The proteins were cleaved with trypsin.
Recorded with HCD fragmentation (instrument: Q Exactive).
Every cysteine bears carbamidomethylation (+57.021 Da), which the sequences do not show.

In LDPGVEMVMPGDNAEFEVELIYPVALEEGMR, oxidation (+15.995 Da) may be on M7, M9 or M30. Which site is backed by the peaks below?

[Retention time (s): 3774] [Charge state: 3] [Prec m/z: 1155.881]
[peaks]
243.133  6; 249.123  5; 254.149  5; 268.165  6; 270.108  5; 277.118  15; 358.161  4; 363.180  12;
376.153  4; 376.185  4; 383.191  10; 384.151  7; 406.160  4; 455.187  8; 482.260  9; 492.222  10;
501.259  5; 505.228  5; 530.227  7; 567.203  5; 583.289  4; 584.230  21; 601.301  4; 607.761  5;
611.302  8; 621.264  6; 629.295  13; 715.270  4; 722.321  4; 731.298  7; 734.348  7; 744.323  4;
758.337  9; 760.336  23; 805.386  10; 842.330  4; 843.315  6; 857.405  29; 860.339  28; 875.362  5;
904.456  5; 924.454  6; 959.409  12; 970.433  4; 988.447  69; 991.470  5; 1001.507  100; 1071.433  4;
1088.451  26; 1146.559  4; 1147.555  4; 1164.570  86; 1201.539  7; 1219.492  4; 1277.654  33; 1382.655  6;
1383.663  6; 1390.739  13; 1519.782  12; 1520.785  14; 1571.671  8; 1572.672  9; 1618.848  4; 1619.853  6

The location is M7: LDPGVEM(+15.99)VMPGDNAEFEVELIYPVALEEGMR. Agreement with b7 at 758.337 and b8 at 857.405 is found for M7 but not for M9. Ion(s) b9 at 988.447, y9 at 1001.507 and y10 at 1164.570: match for M7, no match for M30.

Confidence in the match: confident
Annotation:
  363.180 y3
  492.222 y4
  621.264 y5
  734.348 y6
  805.386 y7
  904.456 y8
  1001.507 y9
  501.259 y9(2+)
  1164.570 y10
  1277.654 y11
  1390.739 y12
  1519.782 y13
  1618.848 y14
  383.191 b4
  482.260 b5
  611.302 b6
  758.337 b7
  857.405 b8
  988.447 b9
  1571.671 b15
  1146.559 y10-18
  924.454 b9-64
  970.433 b9-18
  243.133 int(EL)
  249.123 int(EF-28)
  254.149 int(PGV)
  268.165 int(PVA)
  270.108 int(DPG)
  277.118 int(EF)
  358.161 int(EVE)
  376.153 int(VEM(+15.99))
  376.185 int(FEV)
  384.151 int(PGDN)
  406.160 int(EFE)
  455.187 int(PGDNA)
  505.228 int(EFEV)
  530.227 int(PGVEM(+15.99))
  584.230 int(PGDNAE)
  629.295 int(PGVEM(+15.99)V)
  1147.555 y10-18+i
  1520.785 y13+i
  1572.672 b15+i
  1619.853 y14+i